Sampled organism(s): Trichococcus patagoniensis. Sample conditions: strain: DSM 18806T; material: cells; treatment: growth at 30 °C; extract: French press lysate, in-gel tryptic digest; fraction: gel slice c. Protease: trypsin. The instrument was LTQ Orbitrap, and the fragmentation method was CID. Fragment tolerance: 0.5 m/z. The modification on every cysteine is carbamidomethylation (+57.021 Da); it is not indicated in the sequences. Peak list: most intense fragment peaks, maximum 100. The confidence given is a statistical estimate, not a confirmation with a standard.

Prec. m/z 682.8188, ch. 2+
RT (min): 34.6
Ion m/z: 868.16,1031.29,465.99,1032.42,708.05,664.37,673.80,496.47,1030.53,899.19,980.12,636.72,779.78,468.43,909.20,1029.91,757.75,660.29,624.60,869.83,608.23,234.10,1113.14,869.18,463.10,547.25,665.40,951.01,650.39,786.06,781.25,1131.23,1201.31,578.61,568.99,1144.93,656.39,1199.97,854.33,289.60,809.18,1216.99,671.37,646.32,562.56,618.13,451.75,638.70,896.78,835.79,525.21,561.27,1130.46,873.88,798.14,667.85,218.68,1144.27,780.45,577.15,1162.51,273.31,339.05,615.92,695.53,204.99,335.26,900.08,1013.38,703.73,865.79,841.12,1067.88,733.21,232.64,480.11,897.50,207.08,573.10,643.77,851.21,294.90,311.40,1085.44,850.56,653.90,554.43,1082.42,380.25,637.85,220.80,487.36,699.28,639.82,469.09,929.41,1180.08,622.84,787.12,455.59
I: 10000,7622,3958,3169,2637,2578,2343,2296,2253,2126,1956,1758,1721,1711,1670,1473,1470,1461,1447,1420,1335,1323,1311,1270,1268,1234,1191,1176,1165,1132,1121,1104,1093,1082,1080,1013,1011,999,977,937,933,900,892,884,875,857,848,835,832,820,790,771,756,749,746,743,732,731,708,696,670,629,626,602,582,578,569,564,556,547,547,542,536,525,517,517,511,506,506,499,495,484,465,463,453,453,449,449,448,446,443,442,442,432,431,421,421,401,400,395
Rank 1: YGLYCEIMTSK (confident)
Elemental formula: C60H93N13O19S2
Error: +5.7 ppm
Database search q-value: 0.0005
Protein match: Cof subfamily protein (Haloacid dehalogenase superfamily)/HAD superfamily hydrolase (TIGR01484 family) (C8U37_12317, A0A2T5IBP5)
Location: 98-108
Species: Trichococcus patagoniensis
Interpreted peaks: 220.80 b2, 234.10 y2, 465.99 y4, 469.09 a4, 561.27 y5-H2O, 673.80 parent-H2O++, 708.05 y6, 786.06 b6, 787.12 b6 isotope, 851.21 y7-NH3, 868.16 y7, 869.18 y7 isotope, 899.19 b7, 900.08 b7 isotope, 1031.29 y8, 1032.42 y8 isotope, 1131.23 b9, 1144.27 y9, 1201.31 y10